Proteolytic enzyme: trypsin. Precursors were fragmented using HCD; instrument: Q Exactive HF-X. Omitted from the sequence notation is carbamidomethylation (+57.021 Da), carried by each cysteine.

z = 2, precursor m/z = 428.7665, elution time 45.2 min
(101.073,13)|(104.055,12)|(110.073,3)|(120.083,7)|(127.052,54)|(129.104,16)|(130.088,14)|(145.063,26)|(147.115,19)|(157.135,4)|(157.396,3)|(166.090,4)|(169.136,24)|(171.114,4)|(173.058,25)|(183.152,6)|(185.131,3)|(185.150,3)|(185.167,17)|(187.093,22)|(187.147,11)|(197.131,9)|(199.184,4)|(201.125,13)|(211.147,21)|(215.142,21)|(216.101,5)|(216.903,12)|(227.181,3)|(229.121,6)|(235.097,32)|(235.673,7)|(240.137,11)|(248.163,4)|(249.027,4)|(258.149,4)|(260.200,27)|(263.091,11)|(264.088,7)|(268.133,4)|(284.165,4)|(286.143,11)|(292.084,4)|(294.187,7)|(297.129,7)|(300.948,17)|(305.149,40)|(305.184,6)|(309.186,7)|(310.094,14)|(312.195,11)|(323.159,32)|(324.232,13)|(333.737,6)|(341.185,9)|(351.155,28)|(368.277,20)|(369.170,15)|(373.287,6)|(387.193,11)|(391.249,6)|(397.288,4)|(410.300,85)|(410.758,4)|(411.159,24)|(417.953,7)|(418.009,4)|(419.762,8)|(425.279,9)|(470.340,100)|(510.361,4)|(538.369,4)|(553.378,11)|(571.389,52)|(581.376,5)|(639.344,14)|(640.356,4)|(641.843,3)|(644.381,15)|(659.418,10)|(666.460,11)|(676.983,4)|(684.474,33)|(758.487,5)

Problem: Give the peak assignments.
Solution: 147.12 -> y(1); 260.20 -> y(2); 373.29 -> y(3); 470.34 -> y(4); 235.67 -> y(4)++; 571.39 -> y(5); 684.47 -> y(6); 173.06 -> b(2); 286.14 -> b(3); 387.19 -> b(4); 129.10 -> y(1)-H2O; 130.09 -> y(1)-NH3; 553.38 -> y(5)-H2O; 666.46 -> y(6)-H2O; 333.74 -> y(6)-H2O++; 391.25 -> y(7)-H2O++; 268.13 -> b(3)-H2O; 145.06 -> a(2); 258.15 -> a(3); 419.76 -> precursor-H2O++; 294.19 -> LTP-H2O internal; 312.20 -> LTP internal; 324.23 -> PLL internal; 425.28 -> LTPL internal

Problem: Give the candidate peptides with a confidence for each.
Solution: GDLTPLLK (0.99)